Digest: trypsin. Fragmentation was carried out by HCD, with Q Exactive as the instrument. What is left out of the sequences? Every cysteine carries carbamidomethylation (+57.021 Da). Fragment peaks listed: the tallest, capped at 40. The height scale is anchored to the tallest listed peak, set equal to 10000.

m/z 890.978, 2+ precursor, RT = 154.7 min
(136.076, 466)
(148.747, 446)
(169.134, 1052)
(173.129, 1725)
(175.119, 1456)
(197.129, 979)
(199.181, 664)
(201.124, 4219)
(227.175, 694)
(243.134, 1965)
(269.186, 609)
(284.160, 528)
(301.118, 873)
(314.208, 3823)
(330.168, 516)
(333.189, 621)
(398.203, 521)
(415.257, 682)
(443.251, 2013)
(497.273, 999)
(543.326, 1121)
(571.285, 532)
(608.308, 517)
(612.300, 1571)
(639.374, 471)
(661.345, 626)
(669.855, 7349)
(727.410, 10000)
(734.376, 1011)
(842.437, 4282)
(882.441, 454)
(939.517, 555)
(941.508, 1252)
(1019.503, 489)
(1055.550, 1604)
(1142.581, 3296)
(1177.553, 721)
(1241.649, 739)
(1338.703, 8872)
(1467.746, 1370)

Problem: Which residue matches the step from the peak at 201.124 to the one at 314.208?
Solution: With a residue mass of 113.084, leucine or isoleucine (L/I) matches the gap of 113.084.

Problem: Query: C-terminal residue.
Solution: R, arginine.

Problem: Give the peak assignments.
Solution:
y(1): 175.119
y(3): 333.189
y(5): 543.326
y(7): 727.410
y(8): 842.437
y(9): 941.508
y(10): 1055.550
y(11): 1142.581
y(12): 1241.649
y(13): 1338.703
y(13)^2: 669.855
y(14): 1467.746
y(14)^2: 734.376
b(2): 201.124
b(3): 314.208
b(4): 443.251
b(6): 639.374
b(9): 939.517
y(13)-NH3^2: 661.345
a(2): 173.129
a(4): 415.257
int PV-CO: 169.134
int PV: 197.129
int LI-CO: 199.181
int LI: 227.175
int IE: 243.134
int PVS: 284.160
int PVSN: 398.203
int PVSNV: 497.273
int PVSNVD: 612.300

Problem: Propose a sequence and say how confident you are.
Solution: SLIEPVSNVDPSPLSAR, 99%

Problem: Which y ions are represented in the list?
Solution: y1, y3, y5, y7, y8, y9, y10, y11, y12, y13 and y14.